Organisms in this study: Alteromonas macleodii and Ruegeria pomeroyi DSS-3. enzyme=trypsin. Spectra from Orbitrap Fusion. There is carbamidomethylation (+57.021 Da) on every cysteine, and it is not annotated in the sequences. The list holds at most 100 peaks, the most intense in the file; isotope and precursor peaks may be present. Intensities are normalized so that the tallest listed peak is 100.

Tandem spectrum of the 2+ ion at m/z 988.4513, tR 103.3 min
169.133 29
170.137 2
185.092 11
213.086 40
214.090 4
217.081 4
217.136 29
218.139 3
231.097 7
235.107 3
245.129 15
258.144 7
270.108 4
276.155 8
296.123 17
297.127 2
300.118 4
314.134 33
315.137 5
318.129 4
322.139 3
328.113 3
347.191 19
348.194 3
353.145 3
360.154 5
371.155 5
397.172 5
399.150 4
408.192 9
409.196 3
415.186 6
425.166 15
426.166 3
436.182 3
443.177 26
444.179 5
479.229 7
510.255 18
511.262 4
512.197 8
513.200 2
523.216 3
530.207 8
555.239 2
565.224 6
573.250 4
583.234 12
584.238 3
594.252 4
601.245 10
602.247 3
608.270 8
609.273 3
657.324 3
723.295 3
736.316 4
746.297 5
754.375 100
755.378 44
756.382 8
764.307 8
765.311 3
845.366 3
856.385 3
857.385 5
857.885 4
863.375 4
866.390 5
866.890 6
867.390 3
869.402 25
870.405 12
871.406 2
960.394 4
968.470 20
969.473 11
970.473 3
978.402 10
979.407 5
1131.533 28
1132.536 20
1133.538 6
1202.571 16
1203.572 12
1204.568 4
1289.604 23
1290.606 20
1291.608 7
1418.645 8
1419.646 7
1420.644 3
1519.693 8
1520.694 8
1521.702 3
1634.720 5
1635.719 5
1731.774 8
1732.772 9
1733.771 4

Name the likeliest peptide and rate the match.
1) LMPDTESAYVDPFYAEK: 99%

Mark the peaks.
185.092	internal PD-28
213.086	internal PD
214.090	internal PD iso1
217.081	internal DT
217.136	a2
218.139	a2 iso1
231.097	internal TE
235.107	internal AY
245.129	b2
258.144	y2-18
276.155	y2
296.123	internal PDT-18
297.127	internal PDT-18 iso1
300.118	internal TES-18
314.134	internal PDT
315.137	internal PDT iso1
318.129	internal TES
322.139	internal SAY
347.191	y3
348.194	y3 iso1
360.154	internal DPF
408.192	internal PFY
409.196	internal PFY iso1
443.177	internal PDTE
444.179	internal PDTE iso1
479.229	internal PFYA
510.255	y4
511.262	y4 iso1
523.216	internal DPFY
530.207	internal PDTES
601.245	internal PDTESA
602.247	internal PDTESA iso1
608.270	internal PFYAE
609.273	internal PFYAE iso1
657.324	y5
754.375	y6
755.378	y6 iso1
756.382	y6 iso2
845.366	b8
857.385	y15-18^2
857.885	y15-18^2 iso1
866.390	y15^2
866.890	y15^2 iso1
867.390	y15^2 iso2
869.402	y7
870.405	y7 iso1
871.406	y7 iso2
968.470	y8
969.473	y8 iso1
970.473	y8 iso2
1131.533	y9
1132.536	y9 iso1
1133.538	y9 iso2
1202.571	y10
1203.572	y10 iso1
1204.568	y10 iso2
1289.604	y11
1290.606	y11 iso1
1291.608	y11 iso2
1418.645	y12
1419.646	y12 iso1
1420.644	y12 iso2
1519.693	y13
1520.694	y13 iso1
1521.702	y13 iso2
1634.720	y14
1635.719	y14 iso1
1731.774	y15
1732.772	y15 iso1
1733.771	y15 iso2

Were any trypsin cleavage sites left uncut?
Zero missed sites.

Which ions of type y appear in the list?
y2, y3, y4, y5, y6, y7, y8, y9, y10, y11, y12, y13, y14 and y15.

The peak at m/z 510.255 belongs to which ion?
m/z 510.255 is labelled y4, which refers to the last 4 residues (YAEK), charge 1+.

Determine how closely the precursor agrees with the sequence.
The calculated m/z is 988.4533, so the error is -2.0 ppm.